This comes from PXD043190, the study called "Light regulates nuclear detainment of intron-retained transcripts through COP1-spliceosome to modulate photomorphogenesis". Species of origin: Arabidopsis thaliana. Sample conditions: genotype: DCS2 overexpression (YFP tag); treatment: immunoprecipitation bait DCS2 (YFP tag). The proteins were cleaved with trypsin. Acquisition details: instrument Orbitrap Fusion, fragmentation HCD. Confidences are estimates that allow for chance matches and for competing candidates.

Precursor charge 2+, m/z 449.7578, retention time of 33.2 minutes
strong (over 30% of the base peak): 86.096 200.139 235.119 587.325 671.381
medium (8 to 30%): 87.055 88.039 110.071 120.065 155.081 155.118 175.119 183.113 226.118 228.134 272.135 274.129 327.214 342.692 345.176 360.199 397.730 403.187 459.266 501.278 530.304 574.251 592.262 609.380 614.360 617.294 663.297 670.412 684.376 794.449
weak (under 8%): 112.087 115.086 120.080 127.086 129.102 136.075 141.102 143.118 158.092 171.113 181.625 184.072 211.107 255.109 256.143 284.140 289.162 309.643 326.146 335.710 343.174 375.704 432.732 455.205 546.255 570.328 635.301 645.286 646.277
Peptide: NLGLRPGAT, 98%
Modifications: none
Matched intensity: 35%
Bonds covered: 5 of 8
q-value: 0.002
Peak assignments:
120.065	y1
345.176	y4
501.278	y5
614.360	y6
671.381	y7
228.134	b2
211.107	b2-NH3
87.055	a1
200.139	a2
226.118	PGA internal
327.214	GLR internal
86.096	immonium L/I
112.087	immonium R-NH3